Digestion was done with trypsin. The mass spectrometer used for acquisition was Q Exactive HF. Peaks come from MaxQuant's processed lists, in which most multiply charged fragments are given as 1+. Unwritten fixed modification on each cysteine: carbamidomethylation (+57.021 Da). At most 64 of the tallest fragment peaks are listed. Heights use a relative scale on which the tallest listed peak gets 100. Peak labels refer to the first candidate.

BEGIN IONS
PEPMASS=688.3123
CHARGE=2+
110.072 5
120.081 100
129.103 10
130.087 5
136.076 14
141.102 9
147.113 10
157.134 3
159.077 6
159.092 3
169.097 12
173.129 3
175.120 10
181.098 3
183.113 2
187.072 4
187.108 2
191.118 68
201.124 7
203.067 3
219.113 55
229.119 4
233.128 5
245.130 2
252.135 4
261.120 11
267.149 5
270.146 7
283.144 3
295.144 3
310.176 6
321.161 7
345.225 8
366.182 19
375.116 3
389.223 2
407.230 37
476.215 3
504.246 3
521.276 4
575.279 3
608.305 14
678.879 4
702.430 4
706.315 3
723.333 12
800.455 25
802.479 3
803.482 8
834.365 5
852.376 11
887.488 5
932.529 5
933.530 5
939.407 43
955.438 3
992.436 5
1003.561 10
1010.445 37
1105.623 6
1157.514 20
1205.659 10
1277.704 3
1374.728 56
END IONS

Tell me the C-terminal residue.
That is lysine (K).

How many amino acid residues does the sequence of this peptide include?
12 amino acid residues.

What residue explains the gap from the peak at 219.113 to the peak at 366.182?
Here the gap is 147.069, a match for phenylalanine (F) with its residue mass of 147.068.

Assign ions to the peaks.
147.11 -> y1 +K | 310.18 -> y2 +Y | 407.23 -> y3 +P | 521.28 -> y4 +N | 608.31 -> y5 +S | 723.33 -> y6 +D | 852.38 -> y7 +E | 939.41 -> y8 +S | 1010.45 -> y9 +A | 1157.51 -> y10 +F | 219.11 -> b2 +AF | 366.18 -> b3 +F | 129.10 -> y1-H2O | 130.09 -> y1-NH3 | 504.25 -> y4-NH3 | 834.37 -> y7-H2O | 992.44 -> y9-H2O | 191.12 -> a2 | 159.08 -> AS internal | 203.07 -> DS internal | 267.15 -> FF-CO internal | 295.14 -> FF internal | 120.08 -> imm(F) | 136.08 -> imm(Y)

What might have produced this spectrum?
AFFASEDSNPYK - 99%

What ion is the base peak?
The peak at m/z 120.081 comes from imm(F), that is, the immonium ion of phenylalanine.

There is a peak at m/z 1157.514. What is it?
m/z 1157.514 is labelled y10, which refers to the last 10 residues (FASEDSNPYK), charge 1+.

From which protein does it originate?
V-type proton ATPase subunit H (SMACR_04272, A0A8S9A232), residues 106 to 117.